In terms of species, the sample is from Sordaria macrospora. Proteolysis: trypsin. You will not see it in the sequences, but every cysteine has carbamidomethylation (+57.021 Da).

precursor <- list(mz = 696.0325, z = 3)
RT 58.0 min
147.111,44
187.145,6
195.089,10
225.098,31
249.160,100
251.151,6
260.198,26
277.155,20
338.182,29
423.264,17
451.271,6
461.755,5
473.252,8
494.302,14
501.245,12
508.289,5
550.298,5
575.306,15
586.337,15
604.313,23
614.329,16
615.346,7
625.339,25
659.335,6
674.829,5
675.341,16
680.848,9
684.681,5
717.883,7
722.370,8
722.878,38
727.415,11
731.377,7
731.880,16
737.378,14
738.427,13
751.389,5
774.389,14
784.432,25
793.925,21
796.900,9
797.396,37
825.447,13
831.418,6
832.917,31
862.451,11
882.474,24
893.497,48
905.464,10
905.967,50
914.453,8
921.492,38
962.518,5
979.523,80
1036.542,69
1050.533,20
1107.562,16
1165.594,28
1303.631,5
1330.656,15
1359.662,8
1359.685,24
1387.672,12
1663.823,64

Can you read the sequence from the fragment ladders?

Precursor (3+) at m/z 696.0325: neutral mass 2085.076 Da.

From a start of water plus a proton (19.018), the y ions read from the C-terminal end:
y1 147.111: +128.093 = K
y2 260.198: +113.087 = L/I
y3 423.264: +163.066 = Y
y4 494.302: +71.038 = A
y5 625.339: +131.037 = M
y6 738.427: +113.088 = L/I
y7 825.447: +87.020 = S
y8 882.474: +57.027 = G
y9 979.523: +97.049 = P
y10 1036.542: +57.019 = G
y11 1165.594: +129.052 = E
y13 1359.662: +194.068 = perhaps G + H (order unknown)
Beyond the last y ion, up to the whole peptide (MH+): 726.42 = an unresolved gap

b ladder from the N-terminus, baseline proton = 1.007:
b2 277.155: +276.148 = perhaps L/I + Y (order unknown)
b4 501.245: +224.090 = perhaps H + S (order unknown)
b5 614.329: +113.084 = L/I
b6 727.415: +113.086 = L/I
b7 784.432: +57.017 = G
b8 921.492: +137.060 = H
b9 1050.533: +129.041 = E
b10 1107.562: +57.029 = G
b? 1663.823: +556.261 = an unresolved gap
The gap from the last b ion to the whole peptide (MH+, less water) is 404.25, which corresponds to an unresolved gap

That gives [276.148][224.090]LLGHEGPGSLMAYLK; these steps do not settle the rest. Mass does not tell L from I, so L stands for either.

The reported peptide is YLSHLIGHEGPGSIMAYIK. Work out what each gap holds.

276.148 Da is YL, whose residues add up to 276.147.
224.090 Da is SH, whose residues add up to 224.091.
Its calculated mass is 2085.072 Da, and the precursor gives 2085.076.

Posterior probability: 99%
Interpreted peaks:
- y1, 147.111
- int(GH), 195.089
- int(SH), 225.098
- a2, 249.160
- int(HL), 251.151
- y2, 260.198
- b2, 277.155
- int(LSH), 338.182
- y3, 423.264
- a4, 473.252
- y4, 494.302
- b4, 501.245
- a5, 586.337
- b5, 614.329
- y5, 625.339
- b13^2+, 674.829
- b14-18^2+, 722.370
- b6, 727.415
- b14^2+, 731.377
- y6, 738.427
- b7, 784.432
- b15^2+, 796.900
- y7, 825.447
- y8, 882.474
- a8, 893.497
- y17^2+, 905.464
- b8, 921.492
- y9-17, 962.518
- y9, 979.523
- y10, 1036.542
- b9, 1050.533
- b10, 1107.562
- y11, 1165.594
- b13-18, 1330.656
- y13, 1359.662
- b16, 1663.823